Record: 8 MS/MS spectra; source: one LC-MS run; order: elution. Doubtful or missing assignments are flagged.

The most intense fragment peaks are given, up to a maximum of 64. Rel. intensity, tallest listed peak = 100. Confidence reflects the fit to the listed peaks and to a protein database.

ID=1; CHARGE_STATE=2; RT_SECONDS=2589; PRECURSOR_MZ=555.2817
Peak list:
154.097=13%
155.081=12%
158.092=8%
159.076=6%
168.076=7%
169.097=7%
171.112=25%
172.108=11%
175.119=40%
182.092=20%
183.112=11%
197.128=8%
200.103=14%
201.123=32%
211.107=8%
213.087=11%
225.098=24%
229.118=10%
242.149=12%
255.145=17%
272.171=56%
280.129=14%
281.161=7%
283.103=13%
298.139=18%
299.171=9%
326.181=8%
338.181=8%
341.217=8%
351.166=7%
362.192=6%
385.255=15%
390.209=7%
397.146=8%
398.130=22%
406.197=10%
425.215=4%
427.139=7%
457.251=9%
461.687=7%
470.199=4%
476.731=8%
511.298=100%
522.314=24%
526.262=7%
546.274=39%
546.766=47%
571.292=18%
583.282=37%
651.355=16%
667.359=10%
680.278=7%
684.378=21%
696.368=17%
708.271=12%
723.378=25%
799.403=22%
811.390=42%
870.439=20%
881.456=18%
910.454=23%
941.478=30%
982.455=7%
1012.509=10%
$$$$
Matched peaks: y1-NH3 158.09, a2 172.11, y1 175.12, b2-H2O 182.09, b2 200.10, y2-NH3 255.15, y2 272.17, b3-H2O 281.16, b3 299.17, y5^2+ 326.18, y3 385.26, y6^2+ 406.20, int. C[Carbamidomethyl]EH 427.14, y4 522.31, precursor-H2O^2+ 546.27, precursor-NH3^2+ 546.77, y5 651.36, b6-NH3 708.27, y6 811.39, y7 910.45
Sequence: QAVC[Carbamidomethyl]EHLPR
Conf.: high
Modifications: carbamidomethylation on C4; Explained intensity: 38%; Backbone bonds with an ion: 7 of 8
Further peaks fit a co-eluting peptide: QGNDLGTSYR [z=2] - y2 338.18, y3 425.22, y4 526.26, y5 583.28, y6 696.37, y9 982.46

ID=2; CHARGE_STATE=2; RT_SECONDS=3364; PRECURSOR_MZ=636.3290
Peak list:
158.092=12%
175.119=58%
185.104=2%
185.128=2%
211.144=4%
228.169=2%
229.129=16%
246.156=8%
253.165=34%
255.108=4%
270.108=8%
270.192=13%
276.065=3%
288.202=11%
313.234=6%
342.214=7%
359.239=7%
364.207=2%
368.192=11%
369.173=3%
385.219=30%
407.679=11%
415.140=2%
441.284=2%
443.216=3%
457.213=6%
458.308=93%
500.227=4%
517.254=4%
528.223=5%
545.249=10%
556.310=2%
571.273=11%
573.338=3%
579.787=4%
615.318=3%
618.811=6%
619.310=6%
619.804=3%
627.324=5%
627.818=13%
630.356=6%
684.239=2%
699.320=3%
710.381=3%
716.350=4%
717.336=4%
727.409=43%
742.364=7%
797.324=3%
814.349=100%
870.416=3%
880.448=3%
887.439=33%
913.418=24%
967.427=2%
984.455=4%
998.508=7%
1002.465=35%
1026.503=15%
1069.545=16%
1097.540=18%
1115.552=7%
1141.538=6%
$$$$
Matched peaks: y1-NH3 158.09, y1 175.12, int. LA 185.13, y2-NH3 229.13, y2 246.16, b2-NH3 253.17, int. PGD 270.11, b2 270.19, int. DC[Carbamidomethyl] 276.07, y3-NH3 342.21, y3 359.24, y7^2+ 364.21, b3-NH3 368.19, int. PGDV 369.17, b3 385.22, b7^2+ 407.68, y4-NH3 441.28, b8^2+ 457.21, y4 458.31, a4 517.25, b4-NH3 528.22, b4 545.25, y5-NH3 556.31, y10-NH3^2+ 571.27, y5 573.34, y10^2+ 579.79, precursor-H2O^2+ 627.32, precursor-NH3^2+ 627.82, y6 630.36, b6 699.32, y7-NH3 710.38, y7 727.41, b7-NH3 797.32, b7 814.35, y8-NH3 870.42, y8 887.44, b8 913.42, y9-H2O 984.46, a9 998.51, y9 1002.47, b9 1026.50, a10 1069.55, b10 1097.54, y10-NH3 1141.54
Sequence: LRDC[Carbamidomethyl]PGDVLAR
Conf.: high
Modifications: carbamidomethylation on C4; Explained intensity: 89%; Backbone bonds with an ion: 10 of 10

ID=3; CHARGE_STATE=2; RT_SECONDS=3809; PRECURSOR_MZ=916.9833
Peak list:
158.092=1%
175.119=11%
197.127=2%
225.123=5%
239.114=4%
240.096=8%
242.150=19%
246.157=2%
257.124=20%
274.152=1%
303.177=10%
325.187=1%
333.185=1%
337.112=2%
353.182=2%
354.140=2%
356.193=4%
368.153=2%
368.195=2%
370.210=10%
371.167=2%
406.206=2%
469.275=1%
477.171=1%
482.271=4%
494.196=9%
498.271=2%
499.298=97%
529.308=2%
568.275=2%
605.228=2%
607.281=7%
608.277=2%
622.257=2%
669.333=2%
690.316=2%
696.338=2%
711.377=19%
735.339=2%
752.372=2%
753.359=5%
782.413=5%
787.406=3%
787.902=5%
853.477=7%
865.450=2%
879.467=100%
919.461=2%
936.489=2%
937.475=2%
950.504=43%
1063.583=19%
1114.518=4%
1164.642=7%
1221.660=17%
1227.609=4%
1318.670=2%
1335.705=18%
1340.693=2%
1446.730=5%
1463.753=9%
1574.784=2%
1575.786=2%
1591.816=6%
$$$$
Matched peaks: y1-NH3 158.09, y1 175.12, int. PV 197.13, b2-NH3 225.12, b2 242.15, y2 246.16, int. QQ 257.12, y3 303.18, int. PVGA 325.19, b3-NH3 353.18, b3 370.21, int. QQN 371.17, y5-NH3 482.27, b4 498.27, y5 499.30, b6 669.33, y7 711.38, b7-H2O 752.37, b7-NH3 753.36, y8 782.41, y16-H2O^2+ 787.41, y16-NH3^2+ 787.90, b8-H2O 865.45, y9 879.47, b9-H2O 936.49, b9-NH3 937.48, y10 950.50, y11 1063.58, y12 1164.64, y13 1221.66, y14-NH3 1318.67, y14 1335.71, y15-NH3 1446.73, y15 1463.75, y16-NH3 1574.78, y16-NH3 iso1 1575.79, y16 1591.82
Sequence: LQQQNGTLAPAPDPVGAR
Conf.: high
Modifications: none; Explained intensity: 85%; Backbone bonds with an ion: 14 of 17

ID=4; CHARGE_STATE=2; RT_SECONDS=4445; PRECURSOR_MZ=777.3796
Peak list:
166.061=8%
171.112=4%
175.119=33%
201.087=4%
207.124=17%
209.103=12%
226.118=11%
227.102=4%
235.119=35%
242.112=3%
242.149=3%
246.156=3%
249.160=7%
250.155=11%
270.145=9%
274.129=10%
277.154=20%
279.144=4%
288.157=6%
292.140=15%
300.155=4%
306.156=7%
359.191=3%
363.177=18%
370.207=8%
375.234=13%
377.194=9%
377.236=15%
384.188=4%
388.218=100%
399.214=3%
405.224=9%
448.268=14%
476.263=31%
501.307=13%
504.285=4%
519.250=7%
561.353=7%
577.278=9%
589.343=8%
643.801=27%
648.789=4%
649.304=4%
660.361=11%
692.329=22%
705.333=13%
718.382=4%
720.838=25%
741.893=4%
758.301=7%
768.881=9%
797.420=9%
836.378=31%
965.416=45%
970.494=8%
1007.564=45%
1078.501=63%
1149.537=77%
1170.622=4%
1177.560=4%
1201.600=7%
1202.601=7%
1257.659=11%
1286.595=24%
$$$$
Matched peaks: b2 171.11, y1 175.12, int. AE 201.09, int. PH-CO 207.12, int. HA 209.10, int. PH 235.12, y2 246.16, b3-H2O 250.16, int. GPH 292.14, int. PHA 306.16, int. GPHA 363.18, y3 377.19, b4 405.22, a5 448.27, b5 476.26, a6 561.35, y5 577.28, b6 589.34, y11^2+ 643.80, y12^2+ 692.33, y6 705.33, b7 718.38, y13^2+ 720.84, y7 836.38, y8 965.42, y9 1078.50, y10 1149.54, b11 1177.56, y11 1286.60
Sequence: IGPHALEMQAEMAR
Conf.: high
Modifications: none; Explained intensity: 60%; Backbone bonds with an ion: 12 of 13

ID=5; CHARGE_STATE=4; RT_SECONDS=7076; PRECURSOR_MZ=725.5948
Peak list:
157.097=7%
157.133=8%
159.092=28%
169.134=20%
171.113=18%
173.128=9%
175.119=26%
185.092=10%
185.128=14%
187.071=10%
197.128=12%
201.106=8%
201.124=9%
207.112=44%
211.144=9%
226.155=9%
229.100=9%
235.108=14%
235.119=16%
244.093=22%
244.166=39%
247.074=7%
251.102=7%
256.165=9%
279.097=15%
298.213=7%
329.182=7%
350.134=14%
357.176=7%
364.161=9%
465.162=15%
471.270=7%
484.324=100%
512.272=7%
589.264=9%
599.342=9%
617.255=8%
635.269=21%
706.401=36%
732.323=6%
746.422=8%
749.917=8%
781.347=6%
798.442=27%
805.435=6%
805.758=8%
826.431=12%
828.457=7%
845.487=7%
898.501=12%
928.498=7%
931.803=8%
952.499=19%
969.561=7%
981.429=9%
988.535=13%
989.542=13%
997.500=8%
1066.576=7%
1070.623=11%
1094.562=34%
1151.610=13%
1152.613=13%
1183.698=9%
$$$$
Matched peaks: W immonium 159.09, a2 207.11, y2-H2O 226.16, b2 235.11, int. AGD 244.09, y2 244.17, y14^3+ 471.27, y14^2+ 706.40, y15^2+ 749.92, y16^2+ 798.44, y10 969.56, y11 1070.62, y12 1183.70
Sequence: AYYGNSDWMDTPSPMLTAGDKLAGLPK
Conf.: fairly high
Modifications: none; Explained intensity: 28%; Backbone bonds with an ion: 8 of 26

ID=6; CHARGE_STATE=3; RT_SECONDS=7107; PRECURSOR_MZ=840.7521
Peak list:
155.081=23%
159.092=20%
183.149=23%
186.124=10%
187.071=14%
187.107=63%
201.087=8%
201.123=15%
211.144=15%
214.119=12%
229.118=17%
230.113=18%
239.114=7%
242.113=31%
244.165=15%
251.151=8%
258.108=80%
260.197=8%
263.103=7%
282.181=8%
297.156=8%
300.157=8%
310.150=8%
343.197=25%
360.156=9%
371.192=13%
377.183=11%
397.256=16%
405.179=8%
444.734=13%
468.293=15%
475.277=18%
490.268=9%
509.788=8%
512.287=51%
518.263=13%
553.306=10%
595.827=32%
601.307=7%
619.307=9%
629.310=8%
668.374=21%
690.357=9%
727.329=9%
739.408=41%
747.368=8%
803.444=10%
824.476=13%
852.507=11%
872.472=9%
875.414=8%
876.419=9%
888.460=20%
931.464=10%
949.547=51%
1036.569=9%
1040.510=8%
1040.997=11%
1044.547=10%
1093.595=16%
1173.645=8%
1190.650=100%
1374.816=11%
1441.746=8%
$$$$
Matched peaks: int. PG 155.08, int. PL-CO 183.15, int. AD 187.07, int. AE 201.09, int. DL-CO 201.12, int. PL 211.14, int. DL 229.12, a3 230.11, int. PGS 242.11, int. HL 251.15, b3 258.11, y2 260.20, int. FD 263.10, int. PLA 282.18, int. ADL 300.16, a4 343.20, b4 371.19, int. FTQ 377.18, y3 397.26, int. SYPG 405.18, y4 468.29, y9^2+ 475.28, a5 490.27, y10-H2O^2+ 509.79, b5 518.26, y12^2+ 595.83, b6 619.31, y6 668.37, y7 739.41, b7 747.37, b8-H2O 876.42, y9 949.55, y10 1036.57, y11 1093.60, y12 1190.65
Sequence: AADLFTQFDASYPGSPLAAEAHLK
Conf.: high
Modifications: none; Explained intensity: 64%; Backbone bonds with an ion: 14 of 23

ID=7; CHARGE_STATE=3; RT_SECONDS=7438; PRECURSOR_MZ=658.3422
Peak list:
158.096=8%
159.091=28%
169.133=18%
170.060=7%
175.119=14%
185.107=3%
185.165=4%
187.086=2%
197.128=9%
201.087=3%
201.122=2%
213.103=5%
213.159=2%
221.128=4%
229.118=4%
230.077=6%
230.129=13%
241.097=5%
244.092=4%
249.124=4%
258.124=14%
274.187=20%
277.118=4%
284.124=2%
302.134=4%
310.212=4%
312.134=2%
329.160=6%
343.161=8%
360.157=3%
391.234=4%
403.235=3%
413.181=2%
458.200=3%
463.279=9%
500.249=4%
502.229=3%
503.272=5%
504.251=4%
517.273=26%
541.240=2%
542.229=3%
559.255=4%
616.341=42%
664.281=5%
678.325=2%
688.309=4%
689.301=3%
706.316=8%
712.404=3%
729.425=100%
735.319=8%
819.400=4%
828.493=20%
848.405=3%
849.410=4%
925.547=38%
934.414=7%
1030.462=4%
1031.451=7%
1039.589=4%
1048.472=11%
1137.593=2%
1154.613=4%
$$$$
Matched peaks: W immonium 159.09, int. PV-CO 169.13, y1 175.12, int. VL-CO 185.17, int. PV 197.13, int. AE 201.09, int. LD-CO 201.12, int. VL 213.16, int. TF-CO 221.13, int. LD 229.12, int. DN 230.08, a2 230.13, int. NE 244.09, int. TF 249.12, b2 258.12, y2 274.19, int. AET-H2O 284.12, int. AET 302.13, int. PVL 310.21, b3 329.16, int. LDN 343.16, b4 458.20, y8^2+ 463.28, y4-NH3 500.25, y4 517.27, b5-H2O 541.24, b5 559.26, y5 616.34, a6 678.33, b6-H2O 688.31, b6 706.32, y6-NH3 712.40, y6 729.43, b7 819.40, y7 828.49, y8 925.55, b9-H2O 1030.46, b9-NH3 1031.45, y9 1039.59, b9 1048.47, y10-NH3 1137.59, y10 1154.61
Sequence: WAAETFLDNPVLVNEVR
Conf.: high
Modifications: none; Explained intensity: 83%; Backbone bonds with an ion: 14 of 16

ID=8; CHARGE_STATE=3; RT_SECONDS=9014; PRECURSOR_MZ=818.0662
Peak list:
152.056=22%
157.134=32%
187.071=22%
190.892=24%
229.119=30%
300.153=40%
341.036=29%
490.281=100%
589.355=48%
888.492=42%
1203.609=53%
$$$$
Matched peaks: int. EG 187.07, int. DL 229.12, int. ADL 300.15, y4 490.28, y5 589.36, y8 888.49, y11 1203.61
Sequence: VSTTDEGFADLLADEADLVMALR
Conf.: low

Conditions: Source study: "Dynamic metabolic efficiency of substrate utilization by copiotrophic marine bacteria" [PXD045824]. Organisms in this study: Alteromonas macleodii and Ruegeria pomeroyi DSS-3. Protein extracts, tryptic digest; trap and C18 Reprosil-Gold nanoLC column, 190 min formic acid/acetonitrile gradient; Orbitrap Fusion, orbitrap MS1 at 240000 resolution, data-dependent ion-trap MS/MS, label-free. The peptides result from digestion with trypsin. The instrument used was Orbitrap Fusion.